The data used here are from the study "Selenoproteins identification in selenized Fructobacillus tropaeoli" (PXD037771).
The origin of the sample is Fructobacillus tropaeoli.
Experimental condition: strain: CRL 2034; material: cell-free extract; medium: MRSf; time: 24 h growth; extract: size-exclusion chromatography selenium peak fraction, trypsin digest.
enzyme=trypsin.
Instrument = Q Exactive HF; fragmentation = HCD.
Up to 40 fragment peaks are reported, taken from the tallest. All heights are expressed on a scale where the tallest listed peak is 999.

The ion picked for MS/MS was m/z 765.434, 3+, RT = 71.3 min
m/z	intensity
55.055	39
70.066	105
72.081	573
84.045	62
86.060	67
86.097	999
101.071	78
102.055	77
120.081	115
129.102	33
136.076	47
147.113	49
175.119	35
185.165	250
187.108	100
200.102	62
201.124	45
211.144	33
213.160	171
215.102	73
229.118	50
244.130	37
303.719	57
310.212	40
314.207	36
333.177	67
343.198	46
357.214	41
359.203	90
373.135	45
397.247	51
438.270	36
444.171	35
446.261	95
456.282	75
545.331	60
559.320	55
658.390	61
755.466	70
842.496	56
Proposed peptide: VLTAAVELAQEDLVSPIVLGEK
Chance of being right: 0.90
Other possibilities: nothing close
Formula: C103H176N24O34 | Theoretical neutral mass: 2293.2781 Da | Matched intensity: 84% | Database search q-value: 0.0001 | Protein match: Phosphate acetyltransferase (FTRO_0012470, A0A3F3H7Z1) | Residues the ladder does not order: V1-L2, V6-V14, P16-I17, G20-E21
Ions assigned:
55.055	39	none
70.066	105	P immonium
72.081	573	V immonium
84.045	62	E-H2O immonium
86.060	67	none
86.097	999	L/I immonium
101.071	78	Q immonium
102.055	77	E immonium
120.081	115	none
129.102	33	y(1)-H2O
136.076	47	none
147.113	49	y(1)
175.119	35	none
185.165	250	a(2)
187.108	100	internal-VS
200.102	62	internal-AQ
201.124	45	internal-VE-CO
211.144	33	internal-PI
213.160	171	b(2)
215.102	73	none
229.118	50	internal-VE
244.130	37	internal-TAA
303.719	57	none
310.212	40	internal-PIV
314.207	36	b(3)
333.177	67	y(3)
343.198	46	internal-TAAV
357.214	41	internal-LTAA
359.203	90	none
373.135	45	internal-QED
397.247	51	internal-LVSP
438.270	36	b(5)-H2O
444.171	35	internal-AQED
446.261	95	y(4)
456.282	75	b(5)
545.331	60	y(5)
559.320	55	none
658.390	61	none
755.466	70	y(7)
842.496	56	y(8)